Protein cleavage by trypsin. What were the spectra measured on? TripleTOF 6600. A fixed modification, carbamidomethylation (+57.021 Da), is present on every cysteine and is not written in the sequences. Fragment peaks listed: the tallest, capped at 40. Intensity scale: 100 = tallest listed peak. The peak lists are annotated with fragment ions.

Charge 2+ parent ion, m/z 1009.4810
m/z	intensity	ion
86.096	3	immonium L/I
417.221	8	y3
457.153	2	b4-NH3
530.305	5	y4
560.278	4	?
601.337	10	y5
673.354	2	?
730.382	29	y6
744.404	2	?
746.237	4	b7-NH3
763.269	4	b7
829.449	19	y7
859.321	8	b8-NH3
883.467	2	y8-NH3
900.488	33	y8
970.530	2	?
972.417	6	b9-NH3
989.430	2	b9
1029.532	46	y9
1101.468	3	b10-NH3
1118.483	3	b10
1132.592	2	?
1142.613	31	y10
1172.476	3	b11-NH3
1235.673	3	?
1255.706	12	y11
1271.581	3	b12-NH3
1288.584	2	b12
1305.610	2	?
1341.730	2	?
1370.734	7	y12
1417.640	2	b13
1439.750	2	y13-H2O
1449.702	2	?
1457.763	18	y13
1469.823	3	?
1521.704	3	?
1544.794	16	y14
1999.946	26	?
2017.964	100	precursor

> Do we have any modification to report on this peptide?
No, none.

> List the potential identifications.
QANCSSDLLEAVEAINQR, high, 99%

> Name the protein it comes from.
UDP-glucose 6-dehydrogenase (rkpK, A0A5E6PFV5), residues 280 to 297; it is shared, with other genes numbering 7.

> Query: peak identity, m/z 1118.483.
m/z 1118.483 is labelled b10, which refers to the first 10 residues (QANCSSDLLE), charge 1+.

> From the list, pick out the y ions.
y3, y4, y5, y6, y7, y8, y9, y10, y11, y12, y13 and y14.

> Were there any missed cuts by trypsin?
Zero missed sites.